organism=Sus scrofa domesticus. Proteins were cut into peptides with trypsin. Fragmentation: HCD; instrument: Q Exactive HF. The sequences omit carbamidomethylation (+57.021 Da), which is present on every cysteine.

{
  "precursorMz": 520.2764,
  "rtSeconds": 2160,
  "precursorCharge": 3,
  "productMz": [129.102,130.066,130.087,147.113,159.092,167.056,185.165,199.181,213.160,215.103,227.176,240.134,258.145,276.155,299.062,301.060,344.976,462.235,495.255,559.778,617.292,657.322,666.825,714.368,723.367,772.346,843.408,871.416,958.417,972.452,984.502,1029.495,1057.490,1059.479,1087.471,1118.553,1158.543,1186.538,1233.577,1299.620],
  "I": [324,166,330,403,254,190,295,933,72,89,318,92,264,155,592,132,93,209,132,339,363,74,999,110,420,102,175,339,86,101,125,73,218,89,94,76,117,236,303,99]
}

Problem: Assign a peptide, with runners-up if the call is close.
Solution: ILVDEERLEWEK [very high, 99%]

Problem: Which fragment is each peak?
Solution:
147.113: y1
276.155: y2
462.235: y3
495.255: y7++
1118.553: y8
559.778: y8++
1233.577: y9
617.292: y9++
666.825: y10++
723.367: y11++
227.176: b2
129.102: y1-H2O
130.087: y1-NH3
258.145: y2-H2O
714.368: y11-H2O++
199.181: a2
185.165: int LV-CO
213.160: int LV
215.103: int VD
159.092: Imm-W

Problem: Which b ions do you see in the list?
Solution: b2.

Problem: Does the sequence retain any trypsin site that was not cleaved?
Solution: After R7; 1 in total.

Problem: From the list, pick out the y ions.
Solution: y1, y2, y3, y7, y8, y9, y10 and y11.

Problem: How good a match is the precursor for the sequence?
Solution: Theory gives m/z 520.2752; the error is then +2.2 ppm.